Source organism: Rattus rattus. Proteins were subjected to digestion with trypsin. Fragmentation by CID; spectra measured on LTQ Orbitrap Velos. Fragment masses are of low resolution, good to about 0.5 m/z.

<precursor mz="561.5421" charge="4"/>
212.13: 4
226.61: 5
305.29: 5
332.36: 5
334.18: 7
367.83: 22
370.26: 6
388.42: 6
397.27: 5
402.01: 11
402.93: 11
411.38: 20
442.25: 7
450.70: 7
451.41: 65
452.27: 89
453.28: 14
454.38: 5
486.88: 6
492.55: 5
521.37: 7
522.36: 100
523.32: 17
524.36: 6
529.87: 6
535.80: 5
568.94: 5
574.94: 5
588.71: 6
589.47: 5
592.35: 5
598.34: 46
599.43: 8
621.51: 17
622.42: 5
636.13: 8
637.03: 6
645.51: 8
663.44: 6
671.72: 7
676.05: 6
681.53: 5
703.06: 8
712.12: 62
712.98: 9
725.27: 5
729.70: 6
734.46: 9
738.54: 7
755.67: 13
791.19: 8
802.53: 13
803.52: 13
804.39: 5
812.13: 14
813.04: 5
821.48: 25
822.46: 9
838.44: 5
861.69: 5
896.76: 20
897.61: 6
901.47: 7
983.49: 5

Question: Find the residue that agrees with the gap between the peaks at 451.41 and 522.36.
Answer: Taking the difference yields 70.95, in agreement with alanine (A), residue mass 71.04.

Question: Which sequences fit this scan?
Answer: [+304.2054]-M[+15.9949]PNASPEELADM[+15.9949]VAK[+304.2054] (confidence 99%)

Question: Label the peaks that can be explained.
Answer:
522.36 → y2
452.27 → b1
451.41 → y1
712.12 → y10^2
821.48 → b5
367.83 → b4^2
896.76 → y14^2
411.38 → b5^2
523.32 → y2 isotope
621.51 → y3
453.28 → b1 isotope
812.13 → b12^2
755.67 → y11^2
734.46 → b4
822.46 → b5 isotope
645.51 → b9^2
791.19 → y12^2
901.47 → b6-NH3
738.54 → b11^2
521.37 → a2
622.42 → y3 isotope